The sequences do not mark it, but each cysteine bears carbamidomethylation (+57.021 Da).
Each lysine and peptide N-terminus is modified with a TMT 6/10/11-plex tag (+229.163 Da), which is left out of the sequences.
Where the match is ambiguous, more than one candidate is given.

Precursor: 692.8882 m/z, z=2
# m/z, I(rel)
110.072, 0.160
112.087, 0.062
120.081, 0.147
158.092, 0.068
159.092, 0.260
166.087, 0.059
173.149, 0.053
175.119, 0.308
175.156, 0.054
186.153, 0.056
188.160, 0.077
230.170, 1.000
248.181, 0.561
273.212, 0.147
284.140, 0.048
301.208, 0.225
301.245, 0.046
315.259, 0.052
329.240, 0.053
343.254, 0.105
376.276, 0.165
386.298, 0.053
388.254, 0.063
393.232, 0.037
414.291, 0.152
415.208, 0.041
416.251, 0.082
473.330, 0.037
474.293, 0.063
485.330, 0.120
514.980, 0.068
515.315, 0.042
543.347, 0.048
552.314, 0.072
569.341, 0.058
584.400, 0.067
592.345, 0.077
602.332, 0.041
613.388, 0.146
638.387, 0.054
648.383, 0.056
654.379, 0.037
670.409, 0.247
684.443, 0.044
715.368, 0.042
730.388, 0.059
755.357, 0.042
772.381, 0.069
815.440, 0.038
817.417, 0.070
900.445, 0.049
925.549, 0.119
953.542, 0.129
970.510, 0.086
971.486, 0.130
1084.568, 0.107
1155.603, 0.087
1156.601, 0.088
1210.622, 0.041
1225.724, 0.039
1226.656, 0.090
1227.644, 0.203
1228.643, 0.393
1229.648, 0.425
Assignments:
- 175.119: y(1) +R
- 715.368: y(5)
- 900.445: y(7) +QG
- 971.486: y(8) +A
- 1084.568: y(9) +L
- 301.208: b(1) +A
- 414.291: b(2) +L
- 485.330: b(3) +A
- 613.388: b(4) +Q
- 670.409: b(5) +G
- 953.542: b(7) +PW
- 158.092: y(1)-NH3
- 415.208: y(3)-NH3
- 755.357: y(6)-NH3
- 273.212: a(1)
- 386.298: a(2)
- 925.549: a(7)
- 112.087: R-NH3 immonium
- 159.092: W immonium
- 230.170: whole tag
Proposed peptide: ALAQGPWWAR
Est. probability: 99%
PTMs: only the fixed ones
Elemental formula: C63[13C]4H98N17[15N]O14
Mass error: +0.3 ppm
Share of listed intensity explained: 45%
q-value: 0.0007
Source protein: 1-phosphatidylinositol 4,5-bisphosphate phosphodiesterase delta-1 (PLCD1, P51178)
Organism: Homo sapiens

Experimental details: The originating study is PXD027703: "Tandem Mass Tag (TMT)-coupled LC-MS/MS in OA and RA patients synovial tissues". The analysed material came from Homo sapiens. Conditions of this sample: run type: fraction series; material: synovial tissue; mixed groups: rheumatoid arthritis pools and osteoarthritis pools; extract: high pH reversed-phase peptide fraction. Protease for the digest: trypsin. MS2 spectra: HCD, acquired on Q Exactive.